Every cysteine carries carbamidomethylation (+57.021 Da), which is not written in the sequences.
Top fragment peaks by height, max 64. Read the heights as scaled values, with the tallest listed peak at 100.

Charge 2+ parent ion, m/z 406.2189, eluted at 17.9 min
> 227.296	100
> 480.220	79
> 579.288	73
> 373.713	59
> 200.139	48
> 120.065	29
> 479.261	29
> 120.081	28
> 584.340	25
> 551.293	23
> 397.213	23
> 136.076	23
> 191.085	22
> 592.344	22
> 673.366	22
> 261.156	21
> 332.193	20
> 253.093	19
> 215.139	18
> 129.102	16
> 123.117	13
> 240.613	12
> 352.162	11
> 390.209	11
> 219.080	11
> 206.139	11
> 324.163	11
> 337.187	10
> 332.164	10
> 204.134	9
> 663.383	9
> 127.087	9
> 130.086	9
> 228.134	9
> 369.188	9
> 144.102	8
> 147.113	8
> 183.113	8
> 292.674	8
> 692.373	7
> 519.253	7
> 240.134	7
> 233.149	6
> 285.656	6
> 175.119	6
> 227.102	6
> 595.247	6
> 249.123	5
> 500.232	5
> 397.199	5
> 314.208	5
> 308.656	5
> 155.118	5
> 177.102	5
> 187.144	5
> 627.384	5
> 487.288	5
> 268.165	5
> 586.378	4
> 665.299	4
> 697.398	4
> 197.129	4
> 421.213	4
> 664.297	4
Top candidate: HDVQVLT
Probability: 90%
Mods: none | Chemical formula: C35H58N10O12 | Explained intensity: 31% | Bond coverage: 5 of 6 | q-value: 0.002 | From protein: Chondroitin sulfate proteoglycan 4 (CSPG4, Q6UVK1) | Neutral mass: 810.423 Da | Specificity: one end was not made by the enzyme | Order not shown by the fragments: H1-D2
Fragment ions:
mz,ion
120.065,y1
215.139,y2-18
233.149,y2
240.613,b4(2+)
253.093,b2
314.208,y3-18
324.163,a3
352.162,b3
397.213,parent-18(2+)
480.220,b4
551.293,a5
579.288,b5
692.373,b6

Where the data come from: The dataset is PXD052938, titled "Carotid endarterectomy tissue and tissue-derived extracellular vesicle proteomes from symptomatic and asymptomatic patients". Species: Homo sapiens. The proteins were cleaved with trypsin. Fragmentation by HCD; spectra measured on Orbitrap Exploris 480.